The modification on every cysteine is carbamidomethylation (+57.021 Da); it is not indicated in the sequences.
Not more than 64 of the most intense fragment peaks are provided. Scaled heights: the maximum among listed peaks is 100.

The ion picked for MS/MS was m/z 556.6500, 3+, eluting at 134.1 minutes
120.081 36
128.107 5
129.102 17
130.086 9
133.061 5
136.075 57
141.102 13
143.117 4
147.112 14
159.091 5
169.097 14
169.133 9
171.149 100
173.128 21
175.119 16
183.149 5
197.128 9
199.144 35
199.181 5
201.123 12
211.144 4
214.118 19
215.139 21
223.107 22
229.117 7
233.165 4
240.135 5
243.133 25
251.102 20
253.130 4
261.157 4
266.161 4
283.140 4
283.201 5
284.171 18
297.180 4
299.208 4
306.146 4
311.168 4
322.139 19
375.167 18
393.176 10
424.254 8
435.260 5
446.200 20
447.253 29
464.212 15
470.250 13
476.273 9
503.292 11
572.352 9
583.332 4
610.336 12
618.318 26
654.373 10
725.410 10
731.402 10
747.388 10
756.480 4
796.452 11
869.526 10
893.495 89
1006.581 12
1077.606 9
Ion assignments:
a2 171.149
y8 893.495
imm Y 136.075
b2 199.144
y8^2 447.253
internal SY-CO 223.107
internal SY 251.102
internal SYA 322.139
internal AAA 214.118
y2 284.171
y1-H2O 129.102
y1 147.112
internal PA 169.097
internal PA-CO 141.102
y3 470.250
y9 1006.581
internal PAAALW 610.336
y7 796.452
internal SYAA 393.176
y5 654.373
y6 725.410
y1-NH3 130.086
y10 1077.606
internal PAAAL 424.254
internal PAA 240.135
internal LP-CO 183.149
imm W 159.091
internal PAAA 311.168
y2-H2O 266.161
internal YAA 306.146
internal LP 211.144
y4 583.332
Candidates:
1. VVSYAAALPAAALWHK - firm
Formula: C80H122N20O19
Calculated monoisotopic mass: 1666.9195 Da
Mass error: +5.2 ppm
Backbone bonds with an ion: 11 of 15
Protein match: Antigen peptide transporter 1 (TAP1, Q03518)
Taxon: Homo sapiens
Residues the ladder does not order: S3-A6

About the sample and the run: The sample was obtained from Homo sapiens. Conditions of this sample: material: cultured cells; medium: RPMI 1640 with 10% fetal calf serum. Precursors were fragmented using HCD.